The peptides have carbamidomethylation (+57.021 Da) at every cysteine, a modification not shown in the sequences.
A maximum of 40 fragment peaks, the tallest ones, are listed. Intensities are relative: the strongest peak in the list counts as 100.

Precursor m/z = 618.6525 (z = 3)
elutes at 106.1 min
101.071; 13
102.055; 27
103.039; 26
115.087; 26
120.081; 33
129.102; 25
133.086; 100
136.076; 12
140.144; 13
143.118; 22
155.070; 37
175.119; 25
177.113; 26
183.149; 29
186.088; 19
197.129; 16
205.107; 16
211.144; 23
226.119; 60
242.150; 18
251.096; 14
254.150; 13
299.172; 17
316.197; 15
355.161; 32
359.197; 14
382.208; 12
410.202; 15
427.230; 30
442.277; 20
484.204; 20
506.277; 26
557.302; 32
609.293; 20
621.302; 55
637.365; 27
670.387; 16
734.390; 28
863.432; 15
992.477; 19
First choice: AGLGQPLPQEELDAM(ox)IR (confidence 0.99)
Modifications: oxidation on M15
Formula: C79H132N22O27S
Calculated monoisotopic mass: 1852.9353 Da
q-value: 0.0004
Organism: Homo sapiens
Precursor neutral mass: 1852.936 Da
Termini: one end was not made by the enzyme
Annotated peaks:
y_1 175.119
y_4 506.277
y_5 621.302
y_6 734.390
y_7 863.432
y_8 992.477
y_10^2 609.293
b_3 242.150
b_4 299.172
b_5 427.230
b_7 637.365
y_4-CH4SO 442.277
y_5-CH4SO 557.302
y_6-CH4SO 670.387
b_5-NH3 410.202
a_2 101.071
int PQE 355.161
int PQEE 484.204
E immonium 102.055

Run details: The sample originates from Homo sapiens. Tape-stripped stratum corneum; RapiGest extraction with sonication and heating, TCEP reduction, iodoacetamide alkylation, trypsin digestion, Oasis HLB desalting; label-free LC-MS/MS on Q Exactive. Sample details: material: skin stratum corneum (tape strip); clinical group: actinic keratosis lesion. The proteins underwent trypsin digestion. Note that the data were acquired on Q Exactive with HCD fragmentation.